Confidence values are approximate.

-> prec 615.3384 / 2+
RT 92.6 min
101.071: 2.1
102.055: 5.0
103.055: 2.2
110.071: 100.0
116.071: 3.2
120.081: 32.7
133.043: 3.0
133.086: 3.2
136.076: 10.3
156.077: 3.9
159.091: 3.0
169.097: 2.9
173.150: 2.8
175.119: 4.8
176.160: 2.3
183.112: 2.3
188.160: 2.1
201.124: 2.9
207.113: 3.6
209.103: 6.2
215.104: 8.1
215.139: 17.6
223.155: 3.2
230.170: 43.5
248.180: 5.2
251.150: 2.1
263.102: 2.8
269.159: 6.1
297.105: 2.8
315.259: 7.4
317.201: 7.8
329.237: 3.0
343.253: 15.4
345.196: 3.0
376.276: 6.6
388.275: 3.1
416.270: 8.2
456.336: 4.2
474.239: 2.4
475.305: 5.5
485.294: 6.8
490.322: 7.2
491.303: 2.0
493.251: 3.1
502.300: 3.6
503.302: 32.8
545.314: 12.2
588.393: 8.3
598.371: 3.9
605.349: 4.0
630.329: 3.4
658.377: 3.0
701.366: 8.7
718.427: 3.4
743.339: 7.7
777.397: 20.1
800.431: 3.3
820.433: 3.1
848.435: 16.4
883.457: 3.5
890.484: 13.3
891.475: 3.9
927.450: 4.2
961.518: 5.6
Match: (+229.16)-LLFDGDAHI
Confidence in the match: toss-up
Other possibilities: -
Identified fragments:
101.071: 2.1 [?]
102.055: 5.0 [?]
103.055: 2.2 [?]
110.071: 100.0 [imm. H]
116.071: 3.2 [?]
120.081: 32.7 [imm. F]
133.043: 3.0 [?]
133.086: 3.2 [?]
136.076: 10.3 [?]
156.077: 3.9 [?]
159.091: 3.0 [?]
169.097: 2.9 [?]
173.150: 2.8 [?]
175.119: 4.8 [?]
176.160: 2.3 [?]
183.112: 2.3 [?]
188.160: 2.1 [?]
201.124: 2.9 [?]
207.113: 3.6 [?]
209.103: 6.2 [?]
215.104: 8.1 [?]
215.139: 17.6 [?]
223.155: 3.2 [?]
230.170: 43.5 [intact tag]
248.180: 5.2 [?]
251.150: 2.1 [y2-H2O]
263.102: 2.8 [?]
269.159: 6.1 [y2]
297.105: 2.8 [?]
315.259: 7.4 [a1]
317.201: 7.8 [?]
329.237: 3.0 [?]
343.253: 15.4 [b1]
345.196: 3.0 [?]
376.276: 6.6 [?]
388.275: 3.1 [?]
416.270: 8.2 [?]
456.336: 4.2 [b2]
474.239: 2.4 [?]
475.305: 5.5 [?]
485.294: 6.8 [?]
490.322: 7.2 [?]
491.303: 2.0 [?]
493.251: 3.1 [?]
502.300: 3.6 [?]
503.302: 32.8 [?]
545.314: 12.2 [?]
588.393: 8.3 [?]
598.371: 3.9 [?]
605.349: 4.0 [?]
630.329: 3.4 [?]
658.377: 3.0 [?]
701.366: 8.7 [?]
718.427: 3.4 [b4]
743.339: 7.7 [?]
777.397: 20.1 [?]
800.431: 3.3 [?]
820.433: 3.1 [?]
848.435: 16.4 [?]
883.457: 3.5 [?]
890.484: 13.3 [b6]
891.475: 3.9 [?]
927.450: 4.2 [?]
961.518: 5.6 [b7]

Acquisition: Source organism: Equus caballus. The proteins underwent trypsin digestion. Instrument = Q Exactive Plus.